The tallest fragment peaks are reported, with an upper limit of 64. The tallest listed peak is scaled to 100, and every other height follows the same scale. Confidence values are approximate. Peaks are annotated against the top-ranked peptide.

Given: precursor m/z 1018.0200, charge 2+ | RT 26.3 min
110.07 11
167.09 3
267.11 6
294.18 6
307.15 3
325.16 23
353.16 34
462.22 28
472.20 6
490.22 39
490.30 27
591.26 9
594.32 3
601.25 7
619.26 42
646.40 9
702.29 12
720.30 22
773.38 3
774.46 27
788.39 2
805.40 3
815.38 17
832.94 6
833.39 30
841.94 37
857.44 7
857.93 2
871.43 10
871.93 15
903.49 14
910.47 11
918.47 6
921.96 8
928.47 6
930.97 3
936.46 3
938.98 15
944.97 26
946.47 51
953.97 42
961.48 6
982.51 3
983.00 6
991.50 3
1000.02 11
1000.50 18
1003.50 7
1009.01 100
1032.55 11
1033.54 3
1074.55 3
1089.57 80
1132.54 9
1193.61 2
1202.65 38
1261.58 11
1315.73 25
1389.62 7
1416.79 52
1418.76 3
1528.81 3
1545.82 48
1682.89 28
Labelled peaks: 294.18 y2 +FK | 490.30 y4 +PV | 646.40 y5 +R | 774.46 y6 +Q | 903.49 y7 +E | 1032.55 y8 +E | 1089.57 y9 +G | 1202.65 y10 +I | 1315.73 y11 +L | 1416.79 y12 +T | 1545.82 y13 +E | 1682.89 y14 +H | 841.94 y14²⁺ | 910.47 y15²⁺ +H | 938.98 y16²⁺ +G | 982.51 y17²⁺ +S | 353.16 b4 | 490.22 b5 +H | 619.26 b6 +E | 720.30 b7 +T | 833.39 b8 +L | 946.47 b9 +I | 1003.50 b10 +G | 1132.54 b11 +E | 1261.58 b12 +E | 1389.62 b13 +Q | 773.38 b14²⁺ +R | 871.43 b16²⁺ +PV | 944.97 b17²⁺ +F | 1528.81 y13-NH3 | 832.94 y14-H2O²⁺ | 472.20 b5-H2O | 601.25 b6-H2O | 702.29 b7-H2O | 815.38 b8-H2O | 928.47 b9-H2O | 936.46 b17-NH3²⁺ | 325.16 a4 | 462.22 a5 | 591.26 a6 | 805.40 a8 | 918.47 a9 | 1009.01 p-H2O²⁺ | 267.11 int(HE) | 110.07 immonium H | 871.93 b16²⁺ iso1 | 983.00 y17²⁺ iso1
Candidate: ASGHHETLIGEEQRPVFK
Confidence in the match: 99%
PTMs: none
Chemical formula: C89H139N27O28
Mass error: -1.4 ppm
Intensity explained: 89%
Cleavages seen: 16 of 17
From protein: KICSTOR complex protein ITFG2 (ITFG2, Q969R8)
Residues: 103-120
Protein's organism: Homo sapiens
Measured neutral mass: 2034.025 Da
Order not fixed by the main ion series: P15-V16

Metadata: The origin of the sample is Homo sapiens. Acquired with HCD fragmentation.